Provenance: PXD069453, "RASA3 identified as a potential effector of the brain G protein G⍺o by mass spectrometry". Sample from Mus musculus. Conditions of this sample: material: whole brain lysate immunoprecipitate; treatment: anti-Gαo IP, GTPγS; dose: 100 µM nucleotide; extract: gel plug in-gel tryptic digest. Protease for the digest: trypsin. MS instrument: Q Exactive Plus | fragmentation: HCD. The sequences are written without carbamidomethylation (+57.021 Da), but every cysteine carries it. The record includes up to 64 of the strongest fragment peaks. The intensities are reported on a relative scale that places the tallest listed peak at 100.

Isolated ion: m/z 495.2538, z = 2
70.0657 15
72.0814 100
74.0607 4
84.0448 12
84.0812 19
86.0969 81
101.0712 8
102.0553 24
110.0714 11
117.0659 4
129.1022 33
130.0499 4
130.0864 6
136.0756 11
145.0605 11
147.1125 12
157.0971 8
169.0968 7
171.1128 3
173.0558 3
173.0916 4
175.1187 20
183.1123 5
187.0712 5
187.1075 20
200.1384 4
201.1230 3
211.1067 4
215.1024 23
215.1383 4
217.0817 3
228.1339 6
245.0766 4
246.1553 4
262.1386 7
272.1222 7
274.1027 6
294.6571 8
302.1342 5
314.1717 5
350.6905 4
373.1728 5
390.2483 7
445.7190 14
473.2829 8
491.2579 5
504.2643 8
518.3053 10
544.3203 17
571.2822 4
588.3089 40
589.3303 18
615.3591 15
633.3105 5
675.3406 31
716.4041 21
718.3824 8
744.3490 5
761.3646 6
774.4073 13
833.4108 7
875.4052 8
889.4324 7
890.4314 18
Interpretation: SGETAANIAR
Match confidence: 0.99
PTMs: none; Calculated mass: 988.4938 Da; Mass error: -0.7 ppm; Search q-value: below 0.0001; Protein: Adhesion G protein-coupled receptor L3 (Adgrl3, Q80TS3)
Peaks accounted for:
y1	175.1187
y2	246.1553
y4	473.2829
y5	544.3203
y6	615.3591
y7	716.4041
b2	145.0605
b3	274.1027
b8	744.3490
a2	117.0659
internal ETA	302.1342
internal ETAA	373.1728
imm T	74.0607
imm E-H2O	84.0448
imm L/I	86.0969
imm E	102.0553